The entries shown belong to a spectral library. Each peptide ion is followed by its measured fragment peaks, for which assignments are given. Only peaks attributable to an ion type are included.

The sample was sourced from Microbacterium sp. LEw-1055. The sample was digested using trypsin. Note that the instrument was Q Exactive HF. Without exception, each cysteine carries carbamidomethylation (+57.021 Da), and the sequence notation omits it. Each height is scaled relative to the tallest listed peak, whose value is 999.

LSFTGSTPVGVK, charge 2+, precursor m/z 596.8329
84.081 = 28 = immonium K-NH3
86.097 = 500 = immonium L/I
120.081 = 999 = immonium F
129.103 = 31 = y1-H2O
130.086 = 21 = y1-NH3
147.113 = 79 = y1
173.128 = 143 = a2
183.112 = 25 = b2-H2O
197.127 = 19 = int(PV)
201.124 = 114 = b2
207.113 = 84 = int(SF-CO)
221.128 = 87 = int(FT-CO)
231.114 = 20 = int(FT-H2O)
235.108 = 22 = int(SF)
249.124 = 49 = int(FT)
254.151 = 27 = int(PVG)
303.203 = 116 = y3
330.181 = 19 = b3-H2O
353.216 = 26 = int(PVGV)
499.324 = 197 = y5
600.374 = 25 = y6
687.398 = 17 = y7
744.422 = 141 = y8
845.473 = 122 = y9
992.554 = 22 = y10
Chance of being right: 99%